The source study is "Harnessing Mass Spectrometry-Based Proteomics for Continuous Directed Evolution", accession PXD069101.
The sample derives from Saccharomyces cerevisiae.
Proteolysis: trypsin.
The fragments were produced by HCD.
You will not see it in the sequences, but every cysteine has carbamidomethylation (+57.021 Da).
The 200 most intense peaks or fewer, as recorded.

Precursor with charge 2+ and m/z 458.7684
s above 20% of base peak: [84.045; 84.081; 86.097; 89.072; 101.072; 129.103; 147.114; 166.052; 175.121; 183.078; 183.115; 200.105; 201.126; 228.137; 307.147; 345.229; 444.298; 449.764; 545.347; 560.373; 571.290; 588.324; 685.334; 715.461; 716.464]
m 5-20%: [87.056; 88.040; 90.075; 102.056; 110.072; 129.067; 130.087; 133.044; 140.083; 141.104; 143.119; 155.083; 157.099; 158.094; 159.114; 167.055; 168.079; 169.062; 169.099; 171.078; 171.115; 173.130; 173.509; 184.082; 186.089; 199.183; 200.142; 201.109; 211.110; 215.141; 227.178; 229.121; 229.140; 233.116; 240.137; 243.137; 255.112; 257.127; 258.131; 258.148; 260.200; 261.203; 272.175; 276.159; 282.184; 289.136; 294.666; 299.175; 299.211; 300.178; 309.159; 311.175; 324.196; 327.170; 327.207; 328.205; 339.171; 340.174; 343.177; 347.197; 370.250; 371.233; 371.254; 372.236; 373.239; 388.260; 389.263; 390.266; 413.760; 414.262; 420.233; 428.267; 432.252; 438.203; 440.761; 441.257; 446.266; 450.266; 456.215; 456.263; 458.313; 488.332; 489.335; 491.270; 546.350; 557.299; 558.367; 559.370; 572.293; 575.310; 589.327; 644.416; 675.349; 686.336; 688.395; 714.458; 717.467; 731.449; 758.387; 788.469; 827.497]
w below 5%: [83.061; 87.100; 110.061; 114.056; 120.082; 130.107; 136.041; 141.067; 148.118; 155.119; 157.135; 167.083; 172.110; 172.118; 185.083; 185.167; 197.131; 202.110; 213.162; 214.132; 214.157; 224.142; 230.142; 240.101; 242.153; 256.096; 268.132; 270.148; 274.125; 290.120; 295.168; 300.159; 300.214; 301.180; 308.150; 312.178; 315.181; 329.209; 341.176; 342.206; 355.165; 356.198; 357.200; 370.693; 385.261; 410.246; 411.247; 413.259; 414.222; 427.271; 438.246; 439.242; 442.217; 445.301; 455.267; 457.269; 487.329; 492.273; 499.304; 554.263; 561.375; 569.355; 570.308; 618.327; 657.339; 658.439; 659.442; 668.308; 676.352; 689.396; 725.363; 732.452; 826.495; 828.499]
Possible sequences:
1. QGSVTVGLR: confident
Elemental formula: C38H69N13O13 | Bond coverage: 7 of 8 | Source protein: Proteasome subunit alpha type-6 (PRE5, P40302) | Protein positions: 31-39 | Protein's organism: Saccharomyces cerevisiae | Precursor neutral mass: 915.522 Da
Peaks accounted for:
| m/z | ion |
|---|---|
| 84.045 | immonium Q-NH3 |
| 86.097 | immonium L/I |
| 87.100 | immonium L/I isotope |
| 101.072 | a1 |
| 158.094 | a2 |
| 168.079 | b2-H2O |
| 169.062 | b2-NH3 |
| 175.121 | y1 |
| 186.089 | b2 |
| 240.137 | int. TVG-H2O |
| 255.112 | b3-H2O |
| 256.096 | b3-NH3 |
| 258.148 | int. TVG |
| 328.205 | y3-NH3 |
| 329.209 | y3-NH3 isotope |
| 345.229 | y3 |
| 355.165 | b4-NH3 |
| 371.233 | int. TVGL |
| 427.271 | y4-NH3 |
| 444.298 | y4 |
| 445.301 | y4 isotope |
| 449.764 | precursor-H2O++ |
| 450.266 | precursor-H2O++ isotope |
| 456.215 | b5-NH3 |
| 545.347 | y5 |
| 546.350 | y5 isotope |
| 644.416 | y6 |
| 731.449 | y7 |
| 732.452 | y7 isotope |
| 788.469 | y8 |